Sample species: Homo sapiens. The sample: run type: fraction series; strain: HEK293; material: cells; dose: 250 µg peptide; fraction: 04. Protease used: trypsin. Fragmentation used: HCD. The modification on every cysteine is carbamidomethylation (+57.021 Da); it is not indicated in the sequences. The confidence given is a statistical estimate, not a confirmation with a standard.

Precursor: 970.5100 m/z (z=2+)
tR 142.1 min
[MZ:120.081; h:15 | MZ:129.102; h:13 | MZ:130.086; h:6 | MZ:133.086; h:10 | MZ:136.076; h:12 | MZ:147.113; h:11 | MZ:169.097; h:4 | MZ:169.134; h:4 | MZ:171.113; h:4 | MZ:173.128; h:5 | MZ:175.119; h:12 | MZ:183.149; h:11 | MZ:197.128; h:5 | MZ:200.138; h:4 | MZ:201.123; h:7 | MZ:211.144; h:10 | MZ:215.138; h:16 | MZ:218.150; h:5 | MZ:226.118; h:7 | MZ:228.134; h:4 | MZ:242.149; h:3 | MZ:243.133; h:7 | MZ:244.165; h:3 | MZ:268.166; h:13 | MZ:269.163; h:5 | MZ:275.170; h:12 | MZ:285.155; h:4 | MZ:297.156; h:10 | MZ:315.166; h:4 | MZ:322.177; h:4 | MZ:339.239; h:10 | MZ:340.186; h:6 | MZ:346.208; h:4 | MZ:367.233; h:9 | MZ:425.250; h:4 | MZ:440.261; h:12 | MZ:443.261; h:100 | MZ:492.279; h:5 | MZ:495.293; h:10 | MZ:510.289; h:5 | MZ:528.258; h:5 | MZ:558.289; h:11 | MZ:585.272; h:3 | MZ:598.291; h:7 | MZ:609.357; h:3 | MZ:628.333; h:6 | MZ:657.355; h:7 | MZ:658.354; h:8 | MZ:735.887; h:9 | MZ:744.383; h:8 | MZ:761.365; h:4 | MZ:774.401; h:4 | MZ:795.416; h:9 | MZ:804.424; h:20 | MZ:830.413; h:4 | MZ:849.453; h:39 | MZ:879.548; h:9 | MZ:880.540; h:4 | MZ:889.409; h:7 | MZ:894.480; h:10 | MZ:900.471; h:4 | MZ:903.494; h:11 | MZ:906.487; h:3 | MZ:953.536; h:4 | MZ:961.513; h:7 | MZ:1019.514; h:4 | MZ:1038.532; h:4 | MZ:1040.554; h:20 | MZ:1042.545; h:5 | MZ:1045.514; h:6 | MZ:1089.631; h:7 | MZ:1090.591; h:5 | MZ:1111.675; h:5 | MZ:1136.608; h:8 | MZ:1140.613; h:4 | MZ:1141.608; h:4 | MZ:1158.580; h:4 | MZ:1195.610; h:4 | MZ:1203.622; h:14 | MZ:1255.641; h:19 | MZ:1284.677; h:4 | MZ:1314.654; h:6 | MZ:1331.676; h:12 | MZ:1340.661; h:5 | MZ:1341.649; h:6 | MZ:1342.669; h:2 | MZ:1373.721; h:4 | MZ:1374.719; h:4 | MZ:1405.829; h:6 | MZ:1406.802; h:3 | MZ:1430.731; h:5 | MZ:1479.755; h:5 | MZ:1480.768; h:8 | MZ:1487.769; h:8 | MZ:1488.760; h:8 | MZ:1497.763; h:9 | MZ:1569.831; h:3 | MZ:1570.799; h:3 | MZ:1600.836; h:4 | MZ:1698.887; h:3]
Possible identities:
1. ELPLGVQYHVFVDPAGAK [firm, 99%]
Modifications: none | Elemental formula: C91H138N22O25 | Theoretical neutral mass: 1939.0203 Da | Precursor error: -7.7 ppm | Cleavages seen: 16 of 17 | Species: Homo sapiens | Neutral mass: 1939.005 Da
Peak assignments: 147.11 [y1]; 218.15 [y2]; 275.17 [y3]; 346.21 [y4]; 443.26 [y5]; 558.29 [y6]; 657.36 [y7]; 804.42 [y8]; 903.49 [y9]; 1040.55 [y10]; 1203.62 [y11]; 1331.68 [y12]; 1430.73 [y13]; 1487.77 [y14]; 744.38 [y14²⁺]; 1600.84 [y15]; 849.45 [y16²⁺]; 243.13 [b2]; 340.19 [b3]; 510.29 [b5]; 609.36 [b6]; 900.47 [b8]; 1136.61 [b10]; 1497.76 [b13]; 129.10 [y1-H2O]; 130.09 [y1-NH3]; 200.14 [y2-H2O]; 201.12 [y2-NH3]; 1314.65 [y12-NH3]; 322.18 [b3-H2O]; 492.28 [b5-H2O]; 1019.51 [b9-H2O]; 1479.76 [b13-H2O]; 215.14 [a2]; 961.51 [p-H2O²⁺]; 169.10 [int(PA)]; 171.11 [int(LG)]; 183.15 [int(LP-CO)]; 211.14 [int(LP)]; 226.12 [int(PAG)]; 228.13 [int(VQ)]; 268.17 [int(PLG)]; 285.16 [int(GVQ)]; 297.16 [int(PAGA)]; 367.23 [int(PLGV)]; 495.29 [int(PLGVQ)]; 528.26 [int(VQYH)]; 658.35 [int(PLGVQY)]; 120.08 [Imm-F]; 136.08 [Imm-Y]; 1480.77 [b13-H2O isotope]; 1488.76 [y14 isotope]